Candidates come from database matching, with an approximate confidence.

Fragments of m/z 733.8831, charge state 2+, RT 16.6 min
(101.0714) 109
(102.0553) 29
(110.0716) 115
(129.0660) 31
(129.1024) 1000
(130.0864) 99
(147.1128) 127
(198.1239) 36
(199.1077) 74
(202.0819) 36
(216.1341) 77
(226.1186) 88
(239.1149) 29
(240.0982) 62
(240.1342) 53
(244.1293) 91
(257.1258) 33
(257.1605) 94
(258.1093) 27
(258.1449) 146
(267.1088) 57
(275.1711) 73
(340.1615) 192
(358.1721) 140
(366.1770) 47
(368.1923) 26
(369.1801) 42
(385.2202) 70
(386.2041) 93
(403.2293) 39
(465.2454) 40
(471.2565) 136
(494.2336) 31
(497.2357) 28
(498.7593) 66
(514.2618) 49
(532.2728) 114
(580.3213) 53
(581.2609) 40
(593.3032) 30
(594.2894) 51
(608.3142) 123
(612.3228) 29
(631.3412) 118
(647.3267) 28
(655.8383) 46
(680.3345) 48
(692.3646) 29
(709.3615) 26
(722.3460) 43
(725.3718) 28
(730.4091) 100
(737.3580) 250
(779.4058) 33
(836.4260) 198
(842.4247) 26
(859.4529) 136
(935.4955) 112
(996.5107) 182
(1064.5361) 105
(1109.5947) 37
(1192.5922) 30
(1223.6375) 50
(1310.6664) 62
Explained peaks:
y1	147.1128
y2	275.1711
y3	403.2293
y4	532.2728
y5	631.3412
y6	730.4091
y7	859.4529
y8	996.5107
y8 2+	498.7593
y9	1109.5947
y10	1223.6375
y10 2+	612.3228
y11	1310.6664
y11 2+	655.8383
b2	244.1293
b3	358.1721
b4	471.2565
b5	608.3142
b6	737.3580
b6 2+	369.1801
b7	836.4260
b8	935.4955
b9	1064.5361
b10	1192.5922
y1-NH3	130.0864
y2-H2O	257.1605
y2-NH3	258.1449
y3-H2O	385.2202
y3-NH3	386.2041
y4-H2O	514.2618
y7-NH3	842.4247
y11-NH3 2+	647.3267
b2-H2O	226.1186
b3-H2O	340.1615
a1	129.1024
a2	216.1341
a5	580.3213
a6	709.3615
precursor-NH3 2+	725.3718
internal-SN	202.0819
internal-HE-CO	239.1149
internal-EQ-H2O	240.0982
internal-QQ	257.1258
internal-EQ	258.1093
internal-HE	267.1088
internal-HEV	366.1770
internal-HEVV	465.2454
internal-NLHE	494.2336
imm(Q)	101.0714
imm(E)	102.0553
imm(H)	110.0716
Leading candidate: (+57.02)-VSNLHEVVEQQK (fairly confident)
Monoisotopic mass: 1465.7525 Da
Explained intensity: 91%
Observed mass: 1465.752 Da
Residues whose order the peaks leave open: none

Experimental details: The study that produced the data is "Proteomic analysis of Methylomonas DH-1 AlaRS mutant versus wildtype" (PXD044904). In terms of species, the sample is from Methylomonas sp. The sample: strain: DH-1; material: cells; medium: nitrate mineral salts medium with 20% methane. The protease used was trypsin. The fragmentation method was HCD, and the measurements were made on Q Exactive Plus.